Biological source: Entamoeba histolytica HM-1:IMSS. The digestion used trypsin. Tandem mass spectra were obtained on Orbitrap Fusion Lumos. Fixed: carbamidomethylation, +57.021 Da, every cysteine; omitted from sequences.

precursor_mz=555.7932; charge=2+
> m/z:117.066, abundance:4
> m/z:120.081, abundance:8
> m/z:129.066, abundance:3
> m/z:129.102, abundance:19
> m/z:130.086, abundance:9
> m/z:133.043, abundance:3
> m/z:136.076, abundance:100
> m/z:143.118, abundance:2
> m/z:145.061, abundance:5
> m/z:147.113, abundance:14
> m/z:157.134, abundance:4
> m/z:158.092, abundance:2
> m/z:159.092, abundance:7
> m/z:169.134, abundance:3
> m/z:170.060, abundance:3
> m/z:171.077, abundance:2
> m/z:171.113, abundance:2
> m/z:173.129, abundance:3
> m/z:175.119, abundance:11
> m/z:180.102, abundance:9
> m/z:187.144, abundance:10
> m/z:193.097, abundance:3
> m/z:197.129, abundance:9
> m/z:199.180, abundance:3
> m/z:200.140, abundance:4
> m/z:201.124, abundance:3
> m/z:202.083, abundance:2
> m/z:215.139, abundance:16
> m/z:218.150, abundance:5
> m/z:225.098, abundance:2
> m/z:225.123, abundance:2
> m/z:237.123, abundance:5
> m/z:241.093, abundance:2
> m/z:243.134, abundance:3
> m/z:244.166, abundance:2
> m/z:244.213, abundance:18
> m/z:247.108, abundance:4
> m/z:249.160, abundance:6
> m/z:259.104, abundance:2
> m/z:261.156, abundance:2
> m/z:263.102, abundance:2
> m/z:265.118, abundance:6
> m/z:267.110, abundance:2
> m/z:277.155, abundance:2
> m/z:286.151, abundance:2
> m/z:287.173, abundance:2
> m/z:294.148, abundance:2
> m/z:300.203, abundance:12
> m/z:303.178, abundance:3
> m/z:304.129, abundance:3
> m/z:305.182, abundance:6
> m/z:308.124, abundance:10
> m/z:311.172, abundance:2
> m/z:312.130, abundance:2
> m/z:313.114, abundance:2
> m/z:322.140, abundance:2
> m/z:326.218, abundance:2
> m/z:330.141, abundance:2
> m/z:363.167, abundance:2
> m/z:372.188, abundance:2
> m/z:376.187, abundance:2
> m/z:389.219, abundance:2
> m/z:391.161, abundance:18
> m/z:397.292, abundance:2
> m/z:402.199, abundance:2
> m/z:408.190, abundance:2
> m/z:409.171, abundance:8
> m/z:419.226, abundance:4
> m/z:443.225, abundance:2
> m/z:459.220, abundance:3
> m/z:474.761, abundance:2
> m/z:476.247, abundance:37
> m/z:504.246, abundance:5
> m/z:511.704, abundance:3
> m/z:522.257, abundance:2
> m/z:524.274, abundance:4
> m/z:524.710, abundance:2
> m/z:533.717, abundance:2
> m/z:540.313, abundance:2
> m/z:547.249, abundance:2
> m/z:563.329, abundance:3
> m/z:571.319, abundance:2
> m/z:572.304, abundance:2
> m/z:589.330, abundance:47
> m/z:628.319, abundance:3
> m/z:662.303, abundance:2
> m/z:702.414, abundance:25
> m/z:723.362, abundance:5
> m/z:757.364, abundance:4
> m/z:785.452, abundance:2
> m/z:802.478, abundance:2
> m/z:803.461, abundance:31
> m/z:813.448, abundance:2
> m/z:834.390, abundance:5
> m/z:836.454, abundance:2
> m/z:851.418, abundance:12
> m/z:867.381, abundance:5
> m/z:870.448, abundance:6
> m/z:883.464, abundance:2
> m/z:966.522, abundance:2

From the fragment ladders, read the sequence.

With a charge of 2+, the precursor at m/z 555.7932 amounts to 1109.572 Da as a neutral molecule.

y ladder (C-terminus first), start = water + proton (19.018):
y1 147.113: +128.095 = K
y2 218.150: +71.037 = A
y3 305.182: +87.032 = S
y4 419.226: +114.044 = N
y5 476.247: +57.021 = G
y6 589.330: +113.083 = L/I
y7 702.414: +113.084 = L/I
y8 803.461: +101.047 = T
y9 966.522: +163.061 = Y
From the last y ion to the whole peptide (MH+): 144.06 = possibly G + S (order not shown)

Stepping through the b ions from the N-terminus, beginning from a proton (1.007):
b2 145.061: +144.054 = possibly G + S (order not shown)
b3 308.124: +163.063 = Y
b4 409.171: +101.047 = T
b5 522.257: +113.086 = L/I

Combined: [144.054 Da]YTLLGNSAK. These steps give only the mass of each gap. Mass does not tell L from I, so L stands for either.

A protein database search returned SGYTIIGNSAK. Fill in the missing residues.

- SG: calculated 144.053, observed 144.054
The peptide's calculated mass is 1109.572 Da.

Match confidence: 0.99
Assigned peaks: 136.076 immonium Y, 589.330 y6, 476.247 y5, 803.461 y8, 702.414 y7, 129.102 y1-H2O, 391.161 b4-H2O, 215.139 internal TI, 147.113 y1, 308.124 b3, 187.144 internal TI-CO, 130.086 y1-NH3, 197.129 internal TI-H2O, 409.171 b4, 305.182 y3, 265.118 internal YT, 504.246 b5-H2O, 218.150 y2, 145.061 b2, 237.123 internal YT-CO, 247.108 internal YT-H2O, 419.226 y4, 117.066 a2, 200.140 y2-H2O, 201.124 y2-NH3, 304.129 internal GYT-H2O, 459.220 y5-NH3, 785.452 y8-H2O, 202.083 internal NS, 572.304 y6-NH3, 259.104 internal GNS, 966.522 y9, 143.118 internal IG-CO, 171.113 internal IG, 571.319 y6-H2O, 402.199 y4-NH3, 372.188 internal IGNS, 330.141 internal GNSA, 322.140 internal GYT, 522.257 b5, 474.761 y9-H2O++, 241.093 internal GNS-H2O, 287.173 y3-H2O